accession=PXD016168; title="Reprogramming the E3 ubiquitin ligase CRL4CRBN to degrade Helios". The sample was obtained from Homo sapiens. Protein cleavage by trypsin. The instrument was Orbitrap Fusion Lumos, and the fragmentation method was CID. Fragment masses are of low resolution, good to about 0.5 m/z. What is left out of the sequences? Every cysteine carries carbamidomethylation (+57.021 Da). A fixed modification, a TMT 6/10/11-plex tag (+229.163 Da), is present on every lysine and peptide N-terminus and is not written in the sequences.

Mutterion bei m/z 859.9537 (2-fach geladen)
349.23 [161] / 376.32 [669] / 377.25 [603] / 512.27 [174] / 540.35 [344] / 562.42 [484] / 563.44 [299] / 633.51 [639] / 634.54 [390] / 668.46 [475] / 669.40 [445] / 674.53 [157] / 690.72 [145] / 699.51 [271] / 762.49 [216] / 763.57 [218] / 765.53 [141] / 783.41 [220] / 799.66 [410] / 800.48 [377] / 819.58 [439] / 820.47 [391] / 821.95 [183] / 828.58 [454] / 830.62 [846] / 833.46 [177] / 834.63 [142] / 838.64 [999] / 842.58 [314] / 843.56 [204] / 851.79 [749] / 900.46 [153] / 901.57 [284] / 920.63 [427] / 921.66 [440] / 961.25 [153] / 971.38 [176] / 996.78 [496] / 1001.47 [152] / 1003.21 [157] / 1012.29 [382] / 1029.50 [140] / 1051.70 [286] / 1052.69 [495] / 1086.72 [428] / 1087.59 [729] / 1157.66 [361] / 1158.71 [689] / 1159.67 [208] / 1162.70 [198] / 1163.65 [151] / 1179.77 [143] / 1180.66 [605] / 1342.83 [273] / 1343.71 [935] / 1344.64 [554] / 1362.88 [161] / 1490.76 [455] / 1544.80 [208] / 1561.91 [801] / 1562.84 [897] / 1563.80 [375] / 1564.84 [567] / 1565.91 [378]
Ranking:
* FYQMTGEAWK (0.99)
Monoisotopic mass: 1717.8904 Da
Share of listed intensity explained: 31%
Taxon: Homo sapiens
Fragment annotation: y1+ +K (376.32); y2+ +W (562.42); y3+ +A (633.51); y4+ +E (762.49); y5+ +G (819.58); y6+ +T (920.63); y7+ +M (1051.70); y8+ +Q (1179.77); y9+ +Y (1342.83); b2+ +FY (540.35); b3+ +Q (668.46); b5+ +MT (900.46); b7+ +GE (1086.72); b8+ +A (1157.66); b9+ +W (1343.71); y8-NH3+ (1162.70); a1+ (349.23); a2+ (512.27); y8-NH3+ isotope (1163.65); b9+ isotope (1344.64)